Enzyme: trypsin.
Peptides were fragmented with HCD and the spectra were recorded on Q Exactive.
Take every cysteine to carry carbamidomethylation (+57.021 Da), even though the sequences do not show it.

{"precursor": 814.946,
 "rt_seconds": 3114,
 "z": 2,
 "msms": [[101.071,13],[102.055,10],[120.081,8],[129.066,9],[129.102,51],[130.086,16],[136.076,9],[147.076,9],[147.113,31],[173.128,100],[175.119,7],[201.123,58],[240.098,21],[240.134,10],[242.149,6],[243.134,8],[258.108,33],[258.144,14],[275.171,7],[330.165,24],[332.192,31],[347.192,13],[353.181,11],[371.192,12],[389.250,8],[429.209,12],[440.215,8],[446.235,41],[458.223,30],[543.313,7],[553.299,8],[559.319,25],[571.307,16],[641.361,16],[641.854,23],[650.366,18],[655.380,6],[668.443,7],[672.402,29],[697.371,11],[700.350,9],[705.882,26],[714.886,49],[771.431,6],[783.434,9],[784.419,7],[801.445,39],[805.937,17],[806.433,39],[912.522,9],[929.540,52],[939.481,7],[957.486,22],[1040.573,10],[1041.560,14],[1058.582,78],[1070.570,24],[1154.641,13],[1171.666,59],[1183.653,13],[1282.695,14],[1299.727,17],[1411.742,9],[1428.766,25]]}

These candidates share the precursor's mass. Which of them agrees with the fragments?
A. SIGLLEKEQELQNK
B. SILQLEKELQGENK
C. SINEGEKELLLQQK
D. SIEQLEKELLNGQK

SIEQLEKELLNGQK, listed as D.

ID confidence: 99%
Labelled peaks: immonium Q (101.071), immonium E (102.055), y1-H2O+ (129.102), y1-NH3+ (130.086), y1+ (147.113), a2+ (173.128), b2+ (201.123), int EQ-H2O (240.098), int QL (242.149), int IE (243.134), int EQ (258.108), y2-NH3+ (258.144), y2+ (275.171), b3+ (330.165), y3+ (332.192), int IEQ-H2O (353.181), int IEQ (371.192), y4-NH3+ (429.209), b4-H2O+ (440.215), y4+ (446.235), b4+ (458.223), a5+ (543.313), b5-H2O+ (553.299), y5+ (559.319), b5+ (571.307), y11-H2O++ (641.361), y11-NH3++ (641.854), y11++ (650.366), y6-NH3+ (655.380), y6+ (672.402), b6+ (700.350), y12-H2O++ (705.882), y12++ (714.886), y13++ (771.431), y7-H2O+ (783.434), y7-NH3+ (784.419), y7+ (801.445), precursor-H2O++ (805.937), precursor-NH3++ (806.433), y8-NH3+ (912.522), y8+ (929.540), b8-H2O+ (939.481), b8+ (957.486), y9-H2O+ (1040.573), y9-NH3+ (1041.560), y9+ (1058.582), b9+ (1070.570), y10-NH3+ (1154.641), y10+ (1171.666), b10+ (1183.653), y11-NH3+ (1282.695), y11+ (1299.727), y12-NH3+ (1411.742), y12+ (1428.766)